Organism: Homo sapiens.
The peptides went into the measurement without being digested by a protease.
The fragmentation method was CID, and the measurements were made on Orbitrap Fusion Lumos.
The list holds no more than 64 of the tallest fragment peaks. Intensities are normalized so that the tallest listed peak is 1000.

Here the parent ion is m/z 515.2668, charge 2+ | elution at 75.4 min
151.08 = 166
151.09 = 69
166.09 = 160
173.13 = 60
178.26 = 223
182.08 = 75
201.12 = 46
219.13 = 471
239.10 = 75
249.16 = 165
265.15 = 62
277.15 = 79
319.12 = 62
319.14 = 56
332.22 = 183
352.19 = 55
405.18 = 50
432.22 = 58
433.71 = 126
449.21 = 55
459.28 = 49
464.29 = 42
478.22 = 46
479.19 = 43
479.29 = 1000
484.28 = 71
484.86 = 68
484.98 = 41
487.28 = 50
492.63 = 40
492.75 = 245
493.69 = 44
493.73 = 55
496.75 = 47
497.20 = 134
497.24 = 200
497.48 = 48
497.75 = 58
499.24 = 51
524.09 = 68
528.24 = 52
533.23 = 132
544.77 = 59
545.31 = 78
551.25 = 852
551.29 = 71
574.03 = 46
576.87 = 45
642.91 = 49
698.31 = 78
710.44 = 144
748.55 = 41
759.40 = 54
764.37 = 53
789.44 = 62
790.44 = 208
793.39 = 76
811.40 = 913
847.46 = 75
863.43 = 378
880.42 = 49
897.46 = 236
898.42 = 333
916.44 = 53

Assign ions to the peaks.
[(219.13, "y2 +SL"), (332.22, "y3 +I"), (479.29, "y4 +F"), (551.25, "b5"), (698.31, "b6 +F"), (811.40, "b7 +I"), (898.42, "b8 +S"), (201.12, "y2-H2O"), (405.18, "b4-H2O"), (533.23, "b5-H2O"), (793.39, "b7-H2O"), (880.42, "b8-H2O")]

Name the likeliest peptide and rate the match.
AYTSQFISL (near certain, 98%)

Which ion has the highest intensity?
The signal at m/z 479.29 is annotated y4: the last 4 residues (FISL), charge 1+.

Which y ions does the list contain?
y2, y3 and y4.

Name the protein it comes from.
Glutamine--fructose-6-phosphate aminotransferase [isomerizing] 2 (GFPT2, O94808), residues 478 to 486.

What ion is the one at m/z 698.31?
Identity of m/z 698.31: b6 - the first 6 residues (AYTSQF), charge 1+.